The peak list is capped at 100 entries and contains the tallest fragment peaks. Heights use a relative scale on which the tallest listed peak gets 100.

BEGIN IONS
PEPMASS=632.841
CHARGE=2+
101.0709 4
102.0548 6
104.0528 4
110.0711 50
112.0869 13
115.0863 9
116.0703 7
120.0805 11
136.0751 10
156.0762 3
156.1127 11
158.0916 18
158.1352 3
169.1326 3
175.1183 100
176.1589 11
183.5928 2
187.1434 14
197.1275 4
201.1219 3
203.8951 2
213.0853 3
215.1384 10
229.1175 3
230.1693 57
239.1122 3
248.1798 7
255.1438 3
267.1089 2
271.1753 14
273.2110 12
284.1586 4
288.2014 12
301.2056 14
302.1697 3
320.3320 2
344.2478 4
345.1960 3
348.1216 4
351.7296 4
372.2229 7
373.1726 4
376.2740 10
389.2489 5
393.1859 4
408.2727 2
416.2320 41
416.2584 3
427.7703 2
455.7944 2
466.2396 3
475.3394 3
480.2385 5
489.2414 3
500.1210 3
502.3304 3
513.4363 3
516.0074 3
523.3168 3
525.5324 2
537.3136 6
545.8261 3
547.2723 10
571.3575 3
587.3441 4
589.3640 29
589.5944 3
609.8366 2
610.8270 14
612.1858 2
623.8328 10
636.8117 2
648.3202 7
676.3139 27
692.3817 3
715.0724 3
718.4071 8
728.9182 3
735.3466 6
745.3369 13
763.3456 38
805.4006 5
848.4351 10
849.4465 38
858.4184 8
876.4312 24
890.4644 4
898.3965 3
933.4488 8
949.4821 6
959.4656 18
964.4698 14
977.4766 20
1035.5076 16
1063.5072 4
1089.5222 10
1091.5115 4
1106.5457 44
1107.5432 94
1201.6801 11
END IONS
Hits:
1. [TMT6plex]-ADMESLTLR - 99%
Molecular formula: C50[13C]4H94N13[15N]O18S
Theoretical neutral mass: 1263.6696 Da
Cleavages seen: 8 of 8
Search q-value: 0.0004
Protein match: Fibronectin type-III domain-containing protein (NEMVEDRAFT_v1g242265, A7S1W3)
Precursor neutral mass: 1263.667 Da
Stretches of unproven order: none
Labelled peaks: 102.0548 -> immonium E, 104.0528 -> immonium M, 112.0869 -> immonium R-NH3, 158.0916 -> y(1)-NH3, 175.1183 -> y(1), 187.1434 -> internal-LT-CO, 197.1275 -> internal-LT-H2O, 201.1219 -> internal-SL, 215.1384 -> internal-LT, 230.1693 -> cleaved tag, 271.1753 -> y(2)-NH3, 273.2110 -> a(1), 284.1586 -> internal-SLT-H2O, 288.2014 -> y(2), 301.2056 -> b(1), 302.1697 -> internal-SLT, 348.1216 -> internal-MES, 372.2229 -> y(3)-NH3, 389.2489 -> y(3), 416.2320 -> b(2), 502.3304 -> y(4), 547.2723 -> b(3), 571.3575 -> y(5)-H2O, 589.3640 -> y(5), 623.8328 -> precursor-H2O²⁺, 648.3202 -> a(4), 676.3139 -> b(4), 718.4071 -> y(6), 735.3466 -> a(5), 745.3369 -> b(5)-H2O, 763.3456 -> b(5), 848.4351 -> a(6), 849.4465 -> y(7), 858.4184 -> b(6)-H2O, 876.4312 -> b(6), 949.4821 -> a(7), 959.4656 -> b(7)-H2O, 964.4698 -> y(8), 977.4766 -> b(7)

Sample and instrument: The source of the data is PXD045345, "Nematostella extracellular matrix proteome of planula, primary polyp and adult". Organism: Nematostella vectensis. Proteins were subjected to digestion with trypsin. Spectra were acquired on Q Exactive.